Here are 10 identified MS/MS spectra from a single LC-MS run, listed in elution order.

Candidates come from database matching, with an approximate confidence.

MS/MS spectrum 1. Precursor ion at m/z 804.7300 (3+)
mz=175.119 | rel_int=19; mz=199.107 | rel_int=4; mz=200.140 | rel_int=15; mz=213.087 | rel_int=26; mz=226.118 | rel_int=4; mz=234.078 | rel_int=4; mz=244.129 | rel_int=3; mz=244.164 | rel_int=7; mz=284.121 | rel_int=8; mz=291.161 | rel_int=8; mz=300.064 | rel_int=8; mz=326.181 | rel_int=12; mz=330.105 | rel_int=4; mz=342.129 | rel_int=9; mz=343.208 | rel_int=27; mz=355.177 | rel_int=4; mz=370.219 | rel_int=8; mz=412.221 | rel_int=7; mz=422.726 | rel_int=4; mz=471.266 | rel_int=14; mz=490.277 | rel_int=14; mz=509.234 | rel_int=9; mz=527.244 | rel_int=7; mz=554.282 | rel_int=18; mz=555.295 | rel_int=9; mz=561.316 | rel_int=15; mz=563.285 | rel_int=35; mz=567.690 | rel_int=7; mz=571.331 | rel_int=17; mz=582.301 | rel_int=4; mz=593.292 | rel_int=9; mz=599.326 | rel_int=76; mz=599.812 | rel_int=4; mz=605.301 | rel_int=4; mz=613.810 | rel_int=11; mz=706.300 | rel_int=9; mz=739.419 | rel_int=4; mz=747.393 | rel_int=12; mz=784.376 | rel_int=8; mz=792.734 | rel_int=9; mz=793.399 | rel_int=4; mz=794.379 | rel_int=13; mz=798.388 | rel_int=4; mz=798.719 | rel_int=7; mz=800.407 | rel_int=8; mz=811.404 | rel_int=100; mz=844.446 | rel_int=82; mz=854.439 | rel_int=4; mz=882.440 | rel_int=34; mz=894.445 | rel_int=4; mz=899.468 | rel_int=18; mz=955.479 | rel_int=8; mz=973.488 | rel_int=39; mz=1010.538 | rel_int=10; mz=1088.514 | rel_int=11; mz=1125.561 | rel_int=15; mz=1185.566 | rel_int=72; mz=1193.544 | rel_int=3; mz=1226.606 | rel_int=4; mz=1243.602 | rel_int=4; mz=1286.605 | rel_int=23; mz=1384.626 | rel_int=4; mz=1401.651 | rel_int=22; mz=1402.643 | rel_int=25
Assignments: 175.119: y1+; 199.107: int(TP); 200.140: int(AK); 213.087: int(PD); 226.118: int(QP); 244.129: int(KD); 284.121: int(PDA); 291.161: b6-H2O++; 326.181: y3-NH3+; 342.129: int(PDE); 343.208: y3+; 355.177: int(PWA); 370.219: b4+; 412.221: int(PDAK); 422.726: y7++; 471.266: b5+; 490.277: y4+; 527.244: int(PDAKD); 554.282: b11-H2O++; 561.316: y5+; 563.285: b11++; 571.331: a6+; 582.301: b6-NH3+; 593.292: y10++; 599.326: b6+; 605.301: b12-NH3++; 613.810: b12++; 747.393: y6+; 784.376: b15++; 793.399: b8-H2O+; 794.379: b8-NH3+; 798.388: parent-H2O+++; 798.719: parent-NH3+++; 811.404: b8+; 844.446: y7+; 882.440: b9+; 955.479: y8-H2O+; 973.488: y8+; 1010.538: b10+; 1088.514: y9+; 1125.561: b11+; 1185.566: y10+; 1226.606: b12+; 1286.605: y11+; 1384.626: y12-NH3+; 1401.651: y12+; 1402.643: y12+ M+1
Match: RAAATQPDAKDTPDEPWAFPAR with an M+1 precursor [0.90]
Stretches of unproven order: R1-A4, P7-D8, P20-A21

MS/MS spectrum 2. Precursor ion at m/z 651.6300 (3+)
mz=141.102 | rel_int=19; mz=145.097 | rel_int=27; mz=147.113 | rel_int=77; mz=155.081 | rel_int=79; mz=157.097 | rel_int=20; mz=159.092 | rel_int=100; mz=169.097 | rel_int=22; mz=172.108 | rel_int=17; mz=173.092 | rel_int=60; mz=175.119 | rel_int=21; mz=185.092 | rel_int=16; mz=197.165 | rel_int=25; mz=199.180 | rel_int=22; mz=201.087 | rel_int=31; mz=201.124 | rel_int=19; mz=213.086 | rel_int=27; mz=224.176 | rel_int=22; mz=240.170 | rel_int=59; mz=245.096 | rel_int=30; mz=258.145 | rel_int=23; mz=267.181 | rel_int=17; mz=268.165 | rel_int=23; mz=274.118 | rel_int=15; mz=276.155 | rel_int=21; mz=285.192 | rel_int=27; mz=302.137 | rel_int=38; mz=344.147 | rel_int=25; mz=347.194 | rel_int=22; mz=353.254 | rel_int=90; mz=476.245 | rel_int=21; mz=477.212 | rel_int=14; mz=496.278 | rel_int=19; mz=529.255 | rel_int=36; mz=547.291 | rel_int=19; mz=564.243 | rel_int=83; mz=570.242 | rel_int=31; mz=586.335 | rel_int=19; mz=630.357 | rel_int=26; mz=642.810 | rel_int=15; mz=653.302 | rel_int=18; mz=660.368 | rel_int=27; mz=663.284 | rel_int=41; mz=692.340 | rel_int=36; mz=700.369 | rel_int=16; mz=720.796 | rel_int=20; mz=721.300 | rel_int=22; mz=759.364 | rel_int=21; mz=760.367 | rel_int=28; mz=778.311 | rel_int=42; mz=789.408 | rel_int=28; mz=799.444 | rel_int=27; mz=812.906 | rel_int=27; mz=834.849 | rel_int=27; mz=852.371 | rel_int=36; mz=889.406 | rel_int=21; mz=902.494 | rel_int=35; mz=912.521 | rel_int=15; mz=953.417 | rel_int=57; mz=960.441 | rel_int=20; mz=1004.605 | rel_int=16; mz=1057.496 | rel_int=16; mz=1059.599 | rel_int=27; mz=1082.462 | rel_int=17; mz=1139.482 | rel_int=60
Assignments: 147.113: y1+; 159.092: imm(W); 172.108: b1+; 173.092: int(AE-CO); 201.087: int(AE); 258.145: y2-H2O+; 267.181: b2-H2O+; 268.165: b2-NH3+; 276.155: y2+; 285.192: b2+; 344.147: int(LDD); 347.194: y3+; 477.212: y8++; 496.278: b4-NH3+; 564.243: y5+; 570.242: y10++; 663.284: y11++; 692.340: y6+; 720.796: y12++; 721.300: y12++ M+1; 778.311: y13++; 834.849: y14++; 852.371: y7+; 953.417: y8+; 1082.462: y9+; 1139.482: y10+
Match: [+43.0058]-KILDDWGETC[+57.0215]KGC[+57.0215]AEK [0.99]
Error: -4.4 ppm | Stretches of unproven order: G12-C13

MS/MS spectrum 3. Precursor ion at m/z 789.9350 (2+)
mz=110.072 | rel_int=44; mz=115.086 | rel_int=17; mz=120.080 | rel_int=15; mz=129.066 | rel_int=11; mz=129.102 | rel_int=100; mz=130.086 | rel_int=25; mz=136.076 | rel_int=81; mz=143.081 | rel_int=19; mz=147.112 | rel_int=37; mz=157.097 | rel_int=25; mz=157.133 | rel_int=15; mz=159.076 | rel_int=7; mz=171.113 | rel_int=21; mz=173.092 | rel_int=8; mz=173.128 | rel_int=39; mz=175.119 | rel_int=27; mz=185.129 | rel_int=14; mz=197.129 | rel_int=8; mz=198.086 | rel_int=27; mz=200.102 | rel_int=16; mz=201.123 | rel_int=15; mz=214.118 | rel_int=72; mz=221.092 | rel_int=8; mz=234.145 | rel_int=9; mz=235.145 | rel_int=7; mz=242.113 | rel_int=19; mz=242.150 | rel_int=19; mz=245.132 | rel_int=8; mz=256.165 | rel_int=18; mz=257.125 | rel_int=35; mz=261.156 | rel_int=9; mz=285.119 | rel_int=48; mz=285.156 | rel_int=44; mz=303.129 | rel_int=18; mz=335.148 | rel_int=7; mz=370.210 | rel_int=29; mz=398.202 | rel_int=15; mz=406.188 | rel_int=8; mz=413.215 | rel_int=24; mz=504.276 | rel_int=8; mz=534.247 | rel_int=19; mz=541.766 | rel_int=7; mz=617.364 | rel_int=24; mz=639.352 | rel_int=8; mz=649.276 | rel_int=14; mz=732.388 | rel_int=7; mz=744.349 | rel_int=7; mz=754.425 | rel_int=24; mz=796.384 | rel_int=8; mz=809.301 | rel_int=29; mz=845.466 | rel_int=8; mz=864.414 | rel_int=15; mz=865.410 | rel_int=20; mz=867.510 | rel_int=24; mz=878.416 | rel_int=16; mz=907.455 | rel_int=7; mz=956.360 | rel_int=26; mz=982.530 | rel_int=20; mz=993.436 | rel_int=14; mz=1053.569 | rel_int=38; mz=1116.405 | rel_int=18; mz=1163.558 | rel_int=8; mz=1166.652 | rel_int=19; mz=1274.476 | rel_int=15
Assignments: 110.072: imm(H); 129.102: a1+; 130.086: y1-NH3+; 147.112: y1+; 157.097: b1+; 214.118: b2+; 257.125: int(GAQ); 285.156: b3+; 370.210: int(GAQL); 413.215: b4+; 504.276: y4+; 617.364: y5+; 639.352: y11-NH3++; 754.425: y6+; 867.510: y7+; 982.530: y8+; 1053.569: y9+; 1166.652: y10+
Match: [+43.0058]-LGAQLADLHLDNKK [0.99]
Error: +1.8 ppm | Stretches of unproven order: D11-K13

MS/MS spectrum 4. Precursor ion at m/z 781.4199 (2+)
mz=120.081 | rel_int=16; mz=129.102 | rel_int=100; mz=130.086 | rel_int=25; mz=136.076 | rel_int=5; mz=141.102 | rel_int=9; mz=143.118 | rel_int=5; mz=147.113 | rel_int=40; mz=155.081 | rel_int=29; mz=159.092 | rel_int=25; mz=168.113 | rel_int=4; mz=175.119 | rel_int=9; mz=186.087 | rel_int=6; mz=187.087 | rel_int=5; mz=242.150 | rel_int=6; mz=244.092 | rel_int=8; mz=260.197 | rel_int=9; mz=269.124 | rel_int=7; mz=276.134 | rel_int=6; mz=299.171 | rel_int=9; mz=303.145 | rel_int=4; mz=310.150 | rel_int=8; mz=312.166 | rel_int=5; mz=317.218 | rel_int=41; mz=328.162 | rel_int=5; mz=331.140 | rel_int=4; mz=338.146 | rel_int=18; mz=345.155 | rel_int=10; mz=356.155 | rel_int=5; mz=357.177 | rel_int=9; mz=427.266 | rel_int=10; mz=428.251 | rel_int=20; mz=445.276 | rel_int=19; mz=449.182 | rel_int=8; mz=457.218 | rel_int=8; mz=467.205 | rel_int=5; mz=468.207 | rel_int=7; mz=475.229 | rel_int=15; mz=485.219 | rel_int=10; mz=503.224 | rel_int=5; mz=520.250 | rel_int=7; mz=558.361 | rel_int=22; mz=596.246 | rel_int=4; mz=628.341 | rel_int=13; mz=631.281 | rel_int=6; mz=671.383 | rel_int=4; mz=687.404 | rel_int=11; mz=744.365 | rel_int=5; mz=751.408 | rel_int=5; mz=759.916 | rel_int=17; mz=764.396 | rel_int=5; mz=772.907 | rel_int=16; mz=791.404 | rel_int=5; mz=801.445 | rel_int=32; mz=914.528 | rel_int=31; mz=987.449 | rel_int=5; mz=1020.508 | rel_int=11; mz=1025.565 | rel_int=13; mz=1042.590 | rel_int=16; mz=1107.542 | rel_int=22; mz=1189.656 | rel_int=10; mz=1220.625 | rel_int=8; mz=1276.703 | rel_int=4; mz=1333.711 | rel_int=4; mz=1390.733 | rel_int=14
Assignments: 120.081: imm(F); 129.102: y1-H2O+; 130.086: y1-NH3+; 147.113: y1+; 186.087: int(QG); 242.150: int(QL); 244.092: int(NE); 260.197: y2+; 269.124: b3-NH3+; 276.134: int(FQ); 299.171: int(LQG); 317.218: y3+; 356.155: b4-NH3+; 357.177: int(LNE); 427.266: y4-H2O+; 428.251: y4-NH3+; 445.276: y4+; 503.224: b5-NH3+; 520.250: b5+; 558.361: y5+; 631.281: b6-NH3+; 687.404: y6+; 744.365: b7-NH3+; 772.907: parent-NH3++; 801.445: y7+; 914.528: y8+; 987.449: b9-NH3+; 1025.565: y9-NH3+; 1042.590: y9+; 1189.656: y10+; 1333.711: y12+; 1390.733: y13+
Match: [+43.0058]-KGGSFQLNELQGLK [0.99]
Error: -0.5 ppm | Stretches of unproven order: G3-S4

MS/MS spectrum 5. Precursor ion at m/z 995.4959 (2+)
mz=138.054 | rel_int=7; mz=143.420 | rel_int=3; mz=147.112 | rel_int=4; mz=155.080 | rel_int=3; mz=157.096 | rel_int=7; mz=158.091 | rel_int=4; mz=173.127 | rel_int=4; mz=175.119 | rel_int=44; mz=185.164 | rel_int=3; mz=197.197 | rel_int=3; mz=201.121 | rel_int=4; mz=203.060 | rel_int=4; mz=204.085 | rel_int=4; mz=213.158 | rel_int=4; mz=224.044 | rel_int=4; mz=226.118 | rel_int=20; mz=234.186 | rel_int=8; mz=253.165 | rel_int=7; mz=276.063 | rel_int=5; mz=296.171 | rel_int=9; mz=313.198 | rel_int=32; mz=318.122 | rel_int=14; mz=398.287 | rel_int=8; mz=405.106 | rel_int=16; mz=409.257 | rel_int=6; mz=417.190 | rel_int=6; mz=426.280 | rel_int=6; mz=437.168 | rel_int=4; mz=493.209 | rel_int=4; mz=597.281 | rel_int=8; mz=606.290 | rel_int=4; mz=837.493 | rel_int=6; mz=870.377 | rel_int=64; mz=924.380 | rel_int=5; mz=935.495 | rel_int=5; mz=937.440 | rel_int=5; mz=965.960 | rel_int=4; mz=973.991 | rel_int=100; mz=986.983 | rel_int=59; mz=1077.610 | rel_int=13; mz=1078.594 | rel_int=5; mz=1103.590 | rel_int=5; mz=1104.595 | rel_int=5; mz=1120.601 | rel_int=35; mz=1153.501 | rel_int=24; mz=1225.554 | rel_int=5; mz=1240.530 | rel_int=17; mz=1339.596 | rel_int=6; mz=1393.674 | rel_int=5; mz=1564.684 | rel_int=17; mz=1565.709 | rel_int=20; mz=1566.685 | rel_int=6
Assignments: 157.096: b1+; 158.091: y1-NH3+; 175.119: y1+; 226.118: int(PQ); 296.171: b2-NH3+; 313.198: b2+; 318.122: y2-NH3+; 398.287: a3+; 409.257: b3-NH3+; 417.190: y3-NH3+; 426.280: b3+; 437.168: int(SGEY); 493.209: y8++; 597.281: y4+; 837.493: b7+; 870.377: y7+; 986.983: parent-NH3++; 1103.590: b10-NH3+; 1104.595: b10-NH3+ M+1; 1120.601: b10+; 1153.501: y10+; 1240.530: y11+; 1339.596: y12+; 1564.684: y14+
Match: [+43.0058]-LRLPQVSPADSGEYVC[+57.0215]R [0.99]
Error: +1.7 ppm | Stretches of unproven order: P4-Q5, P8-A9, S11-E13, Y14-C16

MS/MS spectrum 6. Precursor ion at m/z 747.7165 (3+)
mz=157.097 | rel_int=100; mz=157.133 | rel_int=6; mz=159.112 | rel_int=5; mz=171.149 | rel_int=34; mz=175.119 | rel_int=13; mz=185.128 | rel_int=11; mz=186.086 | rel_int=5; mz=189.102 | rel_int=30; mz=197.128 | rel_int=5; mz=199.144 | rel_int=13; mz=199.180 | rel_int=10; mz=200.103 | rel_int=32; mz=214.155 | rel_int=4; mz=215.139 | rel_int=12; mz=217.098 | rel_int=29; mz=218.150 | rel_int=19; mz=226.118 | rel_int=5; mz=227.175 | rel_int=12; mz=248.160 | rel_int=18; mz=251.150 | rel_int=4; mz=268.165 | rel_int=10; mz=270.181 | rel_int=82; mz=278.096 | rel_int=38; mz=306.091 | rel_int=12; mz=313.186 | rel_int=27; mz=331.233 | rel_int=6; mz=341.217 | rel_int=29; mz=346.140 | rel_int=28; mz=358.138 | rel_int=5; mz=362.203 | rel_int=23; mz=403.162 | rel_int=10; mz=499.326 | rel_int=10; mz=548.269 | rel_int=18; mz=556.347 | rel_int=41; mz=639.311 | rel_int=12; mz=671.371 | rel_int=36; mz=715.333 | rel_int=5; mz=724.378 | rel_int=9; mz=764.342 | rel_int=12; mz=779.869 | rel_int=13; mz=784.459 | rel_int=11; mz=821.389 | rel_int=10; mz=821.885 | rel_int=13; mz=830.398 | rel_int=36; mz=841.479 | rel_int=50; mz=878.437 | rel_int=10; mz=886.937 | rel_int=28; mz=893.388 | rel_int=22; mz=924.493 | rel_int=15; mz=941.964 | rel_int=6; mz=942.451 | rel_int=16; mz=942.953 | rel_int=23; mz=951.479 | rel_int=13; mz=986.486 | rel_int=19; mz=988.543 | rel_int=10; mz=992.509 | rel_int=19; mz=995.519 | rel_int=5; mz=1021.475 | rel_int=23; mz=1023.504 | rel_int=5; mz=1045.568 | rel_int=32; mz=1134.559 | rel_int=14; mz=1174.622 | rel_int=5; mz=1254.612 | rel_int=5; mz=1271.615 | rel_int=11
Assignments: 157.097: b1+; 157.133: int(LA-CO); 185.128: int(LA); 197.128: int(IT-H2O); 200.103: int(AQ); 215.139: int(IT); 248.160: y2+; 251.150: int(HL); 270.181: b2+; 313.186: int(LAQ); 341.217: b3+; 362.203: y3+; 548.269: y5+; 764.342: y7+; 779.869: y14++; 821.389: y15-H2O++; 821.885: y15-NH3++; 830.398: y15++; 841.479: b8+; 886.937: y16++; 893.388: y8+; 941.964: y17-H2O++; 942.451: y17-NH3++; 942.953: y17-NH3++ M+1; 986.486: y18++; 1021.475: y9+; 1134.559: y10+; 1254.612: y11-NH3+; 1271.615: y11+
Match: [+43.0058]-ILAQITGTEHLKESEADNTK [0.99]
Error: -0.3 ppm | Stretches of unproven order: G7-T8, S14-E15, A16-D17, T19-K20

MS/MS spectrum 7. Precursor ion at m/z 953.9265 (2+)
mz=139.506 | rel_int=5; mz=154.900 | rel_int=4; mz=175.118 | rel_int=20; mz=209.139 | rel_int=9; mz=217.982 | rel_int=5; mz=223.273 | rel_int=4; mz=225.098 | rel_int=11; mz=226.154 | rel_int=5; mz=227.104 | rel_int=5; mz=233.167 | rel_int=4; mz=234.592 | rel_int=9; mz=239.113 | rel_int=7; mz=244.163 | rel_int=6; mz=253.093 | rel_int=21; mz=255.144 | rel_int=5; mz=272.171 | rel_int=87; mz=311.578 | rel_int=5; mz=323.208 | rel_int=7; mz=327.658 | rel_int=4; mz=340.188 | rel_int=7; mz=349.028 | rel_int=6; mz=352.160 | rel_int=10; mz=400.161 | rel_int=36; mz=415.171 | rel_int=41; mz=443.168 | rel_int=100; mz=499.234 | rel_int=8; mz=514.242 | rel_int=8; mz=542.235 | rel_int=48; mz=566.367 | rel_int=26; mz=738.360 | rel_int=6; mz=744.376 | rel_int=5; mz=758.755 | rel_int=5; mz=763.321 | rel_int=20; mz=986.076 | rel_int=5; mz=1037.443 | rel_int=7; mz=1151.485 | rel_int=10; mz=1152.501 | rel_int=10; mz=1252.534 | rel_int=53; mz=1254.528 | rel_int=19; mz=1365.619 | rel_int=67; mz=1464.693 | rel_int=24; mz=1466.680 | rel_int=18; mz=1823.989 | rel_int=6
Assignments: 175.118: y1+; 225.098: int(DH-CO); 227.104: int(EP); 253.093: int(DH); 255.144: y2-NH3+; 272.171: y2+; 352.160: int(DHV); 415.171: a3+; 443.168: b3+; 514.242: a4+; 542.235: b4+; 738.360: b6-H2O+; 1037.443: y8+; 1151.485: y9+; 1252.534: y10+; 1365.619: y11+; 1464.693: y12+
Match: [+43.0058]-FDHVITNMNNNYEPR [0.99]
Error: -2.3 ppm | Stretches of unproven order: F1-H3, M8-E13

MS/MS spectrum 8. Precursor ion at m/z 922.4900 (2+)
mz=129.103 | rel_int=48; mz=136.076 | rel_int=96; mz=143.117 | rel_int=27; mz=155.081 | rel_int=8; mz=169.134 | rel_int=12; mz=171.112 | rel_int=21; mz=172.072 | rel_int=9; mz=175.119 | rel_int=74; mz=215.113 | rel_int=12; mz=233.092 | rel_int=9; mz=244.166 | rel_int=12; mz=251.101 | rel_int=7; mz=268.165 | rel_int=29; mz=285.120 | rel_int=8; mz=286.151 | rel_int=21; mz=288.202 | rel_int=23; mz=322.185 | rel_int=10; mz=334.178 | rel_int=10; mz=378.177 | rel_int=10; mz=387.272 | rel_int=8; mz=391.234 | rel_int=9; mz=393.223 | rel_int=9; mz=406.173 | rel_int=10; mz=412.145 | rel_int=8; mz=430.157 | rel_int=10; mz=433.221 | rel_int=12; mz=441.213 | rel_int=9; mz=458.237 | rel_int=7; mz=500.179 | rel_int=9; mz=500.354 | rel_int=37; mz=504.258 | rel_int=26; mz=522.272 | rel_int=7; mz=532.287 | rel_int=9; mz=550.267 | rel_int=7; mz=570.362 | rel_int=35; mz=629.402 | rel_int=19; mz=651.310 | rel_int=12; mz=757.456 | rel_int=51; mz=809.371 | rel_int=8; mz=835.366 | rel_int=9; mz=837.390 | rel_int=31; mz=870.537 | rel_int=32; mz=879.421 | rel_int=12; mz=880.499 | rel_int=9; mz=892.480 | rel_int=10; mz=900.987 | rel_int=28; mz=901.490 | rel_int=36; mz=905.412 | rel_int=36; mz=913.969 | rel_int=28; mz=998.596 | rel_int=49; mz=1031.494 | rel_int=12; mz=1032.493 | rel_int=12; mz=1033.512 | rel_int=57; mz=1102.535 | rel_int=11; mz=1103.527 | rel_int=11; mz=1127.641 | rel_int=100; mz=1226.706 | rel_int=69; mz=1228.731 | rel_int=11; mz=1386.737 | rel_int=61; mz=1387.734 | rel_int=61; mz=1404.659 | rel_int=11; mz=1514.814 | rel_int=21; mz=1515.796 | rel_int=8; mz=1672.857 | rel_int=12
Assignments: 175.119: y1+; 288.202: y2+; 387.272: y3+; 441.213: b4-NH3+; 458.237: b4+; 500.354: y4+; 629.402: y5+; 757.456: y6+; 870.537: y7+; 913.969: parent-NH3++; 998.596: y8+; 1127.641: y9+; 1226.706: y10+; 1386.737: y11+; 1387.734: y11+ M+1; 1514.814: y12+; 1672.857: y14+
Match: [+43.0058]-KGTQC[+57.0215]VEQIQELVLR [0.99]
Error: +1.8 ppm | Stretches of unproven order: G2-T3

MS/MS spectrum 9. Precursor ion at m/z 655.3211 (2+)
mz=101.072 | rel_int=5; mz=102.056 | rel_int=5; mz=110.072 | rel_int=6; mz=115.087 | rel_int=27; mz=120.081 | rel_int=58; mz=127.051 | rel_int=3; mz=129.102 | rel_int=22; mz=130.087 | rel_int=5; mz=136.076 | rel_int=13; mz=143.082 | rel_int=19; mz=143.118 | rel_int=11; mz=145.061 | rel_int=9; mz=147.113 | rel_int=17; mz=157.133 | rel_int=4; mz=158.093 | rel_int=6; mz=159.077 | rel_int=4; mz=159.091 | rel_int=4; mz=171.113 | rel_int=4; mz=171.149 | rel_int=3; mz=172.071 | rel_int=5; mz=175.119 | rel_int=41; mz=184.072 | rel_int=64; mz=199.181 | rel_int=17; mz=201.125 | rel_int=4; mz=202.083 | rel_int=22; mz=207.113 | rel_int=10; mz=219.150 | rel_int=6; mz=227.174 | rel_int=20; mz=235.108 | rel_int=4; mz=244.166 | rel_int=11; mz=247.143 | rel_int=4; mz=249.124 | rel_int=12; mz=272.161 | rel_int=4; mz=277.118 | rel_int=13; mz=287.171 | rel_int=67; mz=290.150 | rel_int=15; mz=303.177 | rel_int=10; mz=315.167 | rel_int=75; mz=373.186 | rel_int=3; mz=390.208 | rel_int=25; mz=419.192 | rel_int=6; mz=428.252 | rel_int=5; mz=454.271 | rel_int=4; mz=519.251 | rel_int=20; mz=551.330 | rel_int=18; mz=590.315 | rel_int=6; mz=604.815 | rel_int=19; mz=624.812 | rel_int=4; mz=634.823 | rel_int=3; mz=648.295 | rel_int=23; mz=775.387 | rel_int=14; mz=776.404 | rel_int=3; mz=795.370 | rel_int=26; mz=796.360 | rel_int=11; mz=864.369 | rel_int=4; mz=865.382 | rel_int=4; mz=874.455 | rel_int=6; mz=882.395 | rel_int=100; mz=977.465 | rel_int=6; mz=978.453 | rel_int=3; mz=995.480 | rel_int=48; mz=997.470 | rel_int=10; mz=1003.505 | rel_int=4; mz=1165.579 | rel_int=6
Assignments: 101.072: imm(Q); 102.056: imm(E); 120.081: imm(F); 143.118: int(GL-CO); 145.061: b1+; 158.093: y1-NH3+; 171.113: int(GL); 175.119: y1+; 184.072: b2-H2O+; 199.181: int(LL-CO); 201.125: int(LS); 202.083: b2+; 207.113: int(SF-CO); 227.174: int(LL); 235.108: int(SF); 249.124: int(FE-CO); 277.118: int(FE); 287.171: a3+; 303.177: y2+; 315.167: b3+; 373.186: y3-NH3+; 390.208: y3+; 428.252: b4+; 519.251: y4+; 648.295: y5+; 795.370: y6+; 882.395: y7+; 977.465: y8-H2O+; 978.453: y8-NH3+; 995.480: y8+; 1165.579: y10+
Match: [+43.0058]-TGLLSFEESQR [0.99]
Error: -2.6 ppm | Stretches of unproven order: none

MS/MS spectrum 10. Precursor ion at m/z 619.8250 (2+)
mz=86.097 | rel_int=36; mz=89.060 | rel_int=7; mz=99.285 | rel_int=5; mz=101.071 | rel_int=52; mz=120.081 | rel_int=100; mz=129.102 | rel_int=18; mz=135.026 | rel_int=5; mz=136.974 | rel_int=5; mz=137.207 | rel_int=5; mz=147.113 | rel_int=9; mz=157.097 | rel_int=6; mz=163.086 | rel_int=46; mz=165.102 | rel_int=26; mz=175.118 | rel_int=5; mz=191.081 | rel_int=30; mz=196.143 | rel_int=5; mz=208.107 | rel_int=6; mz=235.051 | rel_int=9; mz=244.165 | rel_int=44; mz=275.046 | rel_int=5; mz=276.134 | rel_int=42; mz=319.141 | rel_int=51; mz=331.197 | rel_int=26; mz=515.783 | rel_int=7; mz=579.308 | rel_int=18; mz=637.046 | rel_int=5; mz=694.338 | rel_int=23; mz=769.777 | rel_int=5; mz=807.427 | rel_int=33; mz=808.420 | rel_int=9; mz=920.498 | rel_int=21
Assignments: 86.097: imm(L/I); 101.071: imm(Q); 120.081: imm(F); 129.102: y1-H2O+; 147.113: y1+; 163.086: a1+; 191.081: b1+; 244.165: y2+; 319.141: b2+; 331.197: y3+; 515.783: y9-H2O++; 579.308: y5+; 694.338: y6+; 807.427: y7+; 920.498: y8+
Match: [+43.0058]-FQILDFTSPK [0.99]
Error: +0.9 ppm | Stretches of unproven order: F6-T7

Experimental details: The sample analysed here came from Homo sapiens. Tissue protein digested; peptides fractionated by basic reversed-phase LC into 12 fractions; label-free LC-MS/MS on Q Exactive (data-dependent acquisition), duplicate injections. Sample conditions: material: lung tissue; clinical group: lung squamous cell carcinoma tumor; method: label-free LC-MS/MS, Q Exactive, basic reversed-phase fractionation; fraction: bRPLC fraction 10. The proteins underwent trypsin digestion. Fragmentation: HCD.